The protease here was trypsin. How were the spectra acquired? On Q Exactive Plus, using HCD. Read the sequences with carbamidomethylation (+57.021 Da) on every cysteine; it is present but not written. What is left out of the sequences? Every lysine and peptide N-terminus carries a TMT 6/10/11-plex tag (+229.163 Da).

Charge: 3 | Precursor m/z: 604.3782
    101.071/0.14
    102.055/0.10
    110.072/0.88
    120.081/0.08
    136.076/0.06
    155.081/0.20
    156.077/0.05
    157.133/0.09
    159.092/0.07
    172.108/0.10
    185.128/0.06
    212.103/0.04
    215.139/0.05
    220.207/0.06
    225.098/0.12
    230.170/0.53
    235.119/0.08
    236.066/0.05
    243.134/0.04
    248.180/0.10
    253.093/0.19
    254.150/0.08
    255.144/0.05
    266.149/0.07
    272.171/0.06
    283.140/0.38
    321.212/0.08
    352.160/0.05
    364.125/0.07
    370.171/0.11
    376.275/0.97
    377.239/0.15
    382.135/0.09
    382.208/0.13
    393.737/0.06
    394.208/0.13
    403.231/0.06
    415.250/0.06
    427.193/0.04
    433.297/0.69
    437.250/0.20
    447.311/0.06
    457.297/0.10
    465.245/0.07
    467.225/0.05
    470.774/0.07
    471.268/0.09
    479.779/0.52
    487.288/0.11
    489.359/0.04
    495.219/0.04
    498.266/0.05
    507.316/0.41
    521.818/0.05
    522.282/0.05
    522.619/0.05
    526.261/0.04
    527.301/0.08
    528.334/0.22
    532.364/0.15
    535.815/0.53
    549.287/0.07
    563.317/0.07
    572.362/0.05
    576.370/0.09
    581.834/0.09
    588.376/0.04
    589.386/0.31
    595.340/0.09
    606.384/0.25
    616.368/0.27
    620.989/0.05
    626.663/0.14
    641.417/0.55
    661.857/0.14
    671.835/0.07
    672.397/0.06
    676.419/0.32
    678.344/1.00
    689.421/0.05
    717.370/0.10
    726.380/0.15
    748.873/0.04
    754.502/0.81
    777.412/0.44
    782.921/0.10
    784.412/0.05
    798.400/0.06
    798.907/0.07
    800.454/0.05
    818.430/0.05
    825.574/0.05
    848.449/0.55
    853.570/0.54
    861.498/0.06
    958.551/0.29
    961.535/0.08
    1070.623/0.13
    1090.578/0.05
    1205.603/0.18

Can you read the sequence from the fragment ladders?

Precursor: m/z 604.3782; charge: 3+; neutral mass: 1810.113 Da.

Reading from the C-terminal end, the y series starts at water plus a proton (19.018):
y1 376.275: +357.257 = K(+229.16)
y2 433.297: +57.022 = G
y3 532.364: +99.067 = V
y4 589.386: +57.022 = G
y5 676.419: +87.033 = S
y7 861.498: +185.079 = perhaps A + N, or G + Q (order unknown)
y8 958.551: +97.053 = P
End of the y ladder to MH+: 852.57 = a gap, not read here

b series | from N-terminus | start H+ (1.007):
b2 415.250: +414.243 = perhaps A + N, or G + Q, after taking off the terminal +229.16 (order unknown)
b3 528.334: +113.084 = L/I
b4 641.417: +113.083 = L/I
b5 754.502: +113.085 = L/I
b6 853.570: +99.068 = V

Together the steps give (414.243 Da)LLLVP(185.079 Da)SGVGK, with each open stretch written as its mass. I and L are not distinguished.

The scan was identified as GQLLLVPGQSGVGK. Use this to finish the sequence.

414.243 Da is [TMT6plex]-GQ, whose residues add up to 414.243.
185.079 Da is GQ, whose residues add up to 185.080.
The whole peptide comes to 1810.108 Da, against 1810.113 measured.

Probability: 99%
Marked peaks: 376.275 = y1, 754.502 = b5, 433.297 = y2, 641.417 = b4, 853.570 = b6, 230.170 = whole tag, 479.779 = y8^2, 283.140 = int PGQ, 676.419 = y5, 589.386 = y4, 958.551 = y8, 528.334 = b3, 532.364 = y3, 101.071 = imm Q, 382.208 = int VPGQ, 370.171 = int PGQS, 471.268 = y8-17^2, 254.150 = int VPG, 470.774 = y8-18^2, 861.498 = y7, 393.737 = y6-18^2, 415.250 = b2, 825.574 = a6, 572.362 = y4-17, 526.261 = int PGQSGV, 427.193 = int PGQSG